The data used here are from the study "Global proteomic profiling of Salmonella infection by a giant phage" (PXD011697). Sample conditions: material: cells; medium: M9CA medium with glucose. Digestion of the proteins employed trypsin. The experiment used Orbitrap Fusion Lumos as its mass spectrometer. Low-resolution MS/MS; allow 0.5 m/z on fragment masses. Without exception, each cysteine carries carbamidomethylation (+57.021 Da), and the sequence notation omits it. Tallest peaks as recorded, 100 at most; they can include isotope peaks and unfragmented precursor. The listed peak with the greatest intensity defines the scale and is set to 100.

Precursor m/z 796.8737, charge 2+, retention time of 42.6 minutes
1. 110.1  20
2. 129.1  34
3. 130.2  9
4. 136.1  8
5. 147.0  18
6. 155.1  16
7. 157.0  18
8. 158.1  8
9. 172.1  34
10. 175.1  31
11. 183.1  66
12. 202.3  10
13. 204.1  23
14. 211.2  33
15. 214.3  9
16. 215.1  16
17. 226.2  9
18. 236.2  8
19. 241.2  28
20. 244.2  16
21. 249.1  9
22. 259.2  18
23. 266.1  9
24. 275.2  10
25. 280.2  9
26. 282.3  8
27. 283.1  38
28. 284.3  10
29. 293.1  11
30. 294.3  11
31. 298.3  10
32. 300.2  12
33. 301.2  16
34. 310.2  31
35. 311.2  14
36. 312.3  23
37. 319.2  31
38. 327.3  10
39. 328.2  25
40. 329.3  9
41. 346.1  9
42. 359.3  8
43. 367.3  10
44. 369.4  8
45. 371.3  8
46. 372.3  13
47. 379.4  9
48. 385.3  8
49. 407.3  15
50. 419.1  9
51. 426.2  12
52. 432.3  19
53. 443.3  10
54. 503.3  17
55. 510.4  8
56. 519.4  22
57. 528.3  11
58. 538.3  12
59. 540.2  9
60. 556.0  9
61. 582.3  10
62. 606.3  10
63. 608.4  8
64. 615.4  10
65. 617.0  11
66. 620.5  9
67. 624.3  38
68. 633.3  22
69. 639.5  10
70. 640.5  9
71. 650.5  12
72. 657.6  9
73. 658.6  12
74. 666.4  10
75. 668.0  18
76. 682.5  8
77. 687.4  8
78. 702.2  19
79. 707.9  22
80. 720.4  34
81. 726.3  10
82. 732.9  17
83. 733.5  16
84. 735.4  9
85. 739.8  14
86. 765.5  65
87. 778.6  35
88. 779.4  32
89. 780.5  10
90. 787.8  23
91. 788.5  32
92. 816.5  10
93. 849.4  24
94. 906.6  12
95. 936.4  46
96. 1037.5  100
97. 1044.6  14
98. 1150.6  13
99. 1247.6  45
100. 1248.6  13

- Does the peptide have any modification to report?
  None.

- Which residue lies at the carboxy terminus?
  That is lysine (K).

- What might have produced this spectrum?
  1) GNSSPITSESNSIDGK, 99%

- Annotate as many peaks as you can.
  129.1 [y1-H2O], 147.0 [y1], 155.1 [b2-NH3], 172.1 [b2], 204.1 [y2], 241.2 [b3-H2O], 259.2 [b3], 301.2 [y3-H2O], 319.2 [y3], 328.2 [b4-H2O], 346.1 [b4], 426.2 [b5-NH3], 432.3 [y4], 443.3 [b5], 519.4 [y5 or y10++], 528.3 [a6], 538.3 [b6-H2O], 624.3 [y12++], 633.3 [y6], 668.0 [y13++], 720.4 [y7], 726.3 [b8-H2O], 849.4 [y8], 936.4 [y9], 1037.5 [y10], 1150.6 [y11], 1247.6 [y12], 1248.6 [y12 isotope]

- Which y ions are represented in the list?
  y1, y2, y3, y4, y6, y7, y8, y9, y10, y11, y12 and y13.

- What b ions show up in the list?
  b2, b3, b4 and b5.